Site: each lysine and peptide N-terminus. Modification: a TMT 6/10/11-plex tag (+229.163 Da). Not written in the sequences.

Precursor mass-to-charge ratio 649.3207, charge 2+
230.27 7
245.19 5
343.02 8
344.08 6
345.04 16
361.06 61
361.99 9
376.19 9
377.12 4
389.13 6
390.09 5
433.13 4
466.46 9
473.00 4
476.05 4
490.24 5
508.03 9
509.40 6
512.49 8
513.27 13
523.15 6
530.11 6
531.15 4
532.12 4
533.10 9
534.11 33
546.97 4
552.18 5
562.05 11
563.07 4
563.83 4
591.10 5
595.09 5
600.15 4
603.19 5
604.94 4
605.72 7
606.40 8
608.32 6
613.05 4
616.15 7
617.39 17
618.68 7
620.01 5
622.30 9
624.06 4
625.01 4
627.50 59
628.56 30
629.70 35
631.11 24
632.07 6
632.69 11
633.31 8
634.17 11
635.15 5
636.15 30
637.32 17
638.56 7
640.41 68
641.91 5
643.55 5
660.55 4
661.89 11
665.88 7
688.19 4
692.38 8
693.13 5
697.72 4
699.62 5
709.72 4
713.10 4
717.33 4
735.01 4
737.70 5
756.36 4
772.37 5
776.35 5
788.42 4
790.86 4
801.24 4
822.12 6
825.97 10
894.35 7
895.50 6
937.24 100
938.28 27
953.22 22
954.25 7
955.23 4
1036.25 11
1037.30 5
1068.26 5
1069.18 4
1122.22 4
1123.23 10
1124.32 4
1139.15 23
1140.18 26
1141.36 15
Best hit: DYQWDVSR
Match probability: 0.99
Monoisotopic mass: 1296.6302 Da; Precursor mass error: -2.5 ppm; Bond coverage: 7 of 7; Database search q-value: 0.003; Protein: Protein LYRIC (MTDH, Q86UE4); Species: Homo sapiens; Observed mass: 1296.627 Da
Peak labels:
* 343.02 = y3-H2O+
* 345.04 = b1+
* 361.06 = y3+
* 361.99 = y3+ iso1
* 476.05 = y4+
* 508.03 = b2+
* 636.15 = b3+
* 640.41 = prec-H2O++
* 822.12 = b4+
* 937.24 = b5+
* 938.28 = b5+ iso1
* 953.22 = y7+
* 954.25 = y7+ iso1
* 1036.25 = b6+
* 1037.30 = b6+ iso1
* 1123.23 = b7+
* 1124.32 = b7+ iso1

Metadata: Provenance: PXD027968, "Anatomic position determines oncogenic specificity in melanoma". The biological source of the sample is Homo sapiens. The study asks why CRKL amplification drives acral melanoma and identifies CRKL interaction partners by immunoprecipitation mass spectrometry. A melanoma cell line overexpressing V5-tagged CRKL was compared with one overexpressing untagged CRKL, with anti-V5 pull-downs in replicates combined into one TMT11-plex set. Sample conditions: strain: WM3918; material: melanoma cells; genotype: CRKL overexpression; extract: anti-V5 immunoprecipitation; multiplexed groups: V5-tagged CRKL bait (6 replicates) and untagged CRKL control (5 replicates). Digest: trypsin. Fragment spectra were generated by CID and measured on Orbitrap Fusion Lumos. Fragment m/z values are accurate only to about 0.5.